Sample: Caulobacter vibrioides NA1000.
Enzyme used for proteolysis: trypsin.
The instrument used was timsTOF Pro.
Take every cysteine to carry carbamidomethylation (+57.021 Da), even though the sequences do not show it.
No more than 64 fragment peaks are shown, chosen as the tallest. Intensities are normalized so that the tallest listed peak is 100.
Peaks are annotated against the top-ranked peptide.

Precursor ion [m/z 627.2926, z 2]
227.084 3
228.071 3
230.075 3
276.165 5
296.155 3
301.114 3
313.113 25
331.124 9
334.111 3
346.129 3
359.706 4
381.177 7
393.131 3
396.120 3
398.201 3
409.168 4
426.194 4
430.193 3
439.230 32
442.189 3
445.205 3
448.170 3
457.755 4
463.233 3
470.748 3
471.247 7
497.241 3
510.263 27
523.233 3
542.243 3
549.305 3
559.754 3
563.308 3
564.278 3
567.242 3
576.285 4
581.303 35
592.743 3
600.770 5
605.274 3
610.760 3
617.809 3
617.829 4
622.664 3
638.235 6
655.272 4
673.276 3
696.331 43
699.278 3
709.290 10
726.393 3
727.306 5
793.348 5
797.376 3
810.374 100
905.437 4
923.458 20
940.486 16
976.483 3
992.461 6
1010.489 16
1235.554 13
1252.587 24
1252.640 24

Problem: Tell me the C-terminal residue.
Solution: Arginine, written R.

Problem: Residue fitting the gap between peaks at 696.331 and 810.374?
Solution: The distance between the peaks is 114.043, which fits the residue mass of asparagine (N), 114.043.

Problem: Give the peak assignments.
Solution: y2 +TR (276.165), y3 +Y (439.230), y4 +A (510.263), y5 +A (581.303), y6 +D (696.331), y7 +N (810.374), y8 +L (923.458), y9 +S (1010.489), b3 +ENS (331.124), b6 +LND (673.276), y5-17 (564.278), y7-17 (793.348), y8-18 (905.437), y9-17(2+) (497.241), b3-18 (313.113), b4-18 (426.194), b6-18 (655.272), internal ND (230.075), internal NDA (301.114), internal SLND (430.193)

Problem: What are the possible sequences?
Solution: ENSLNDAAYTR [0.99]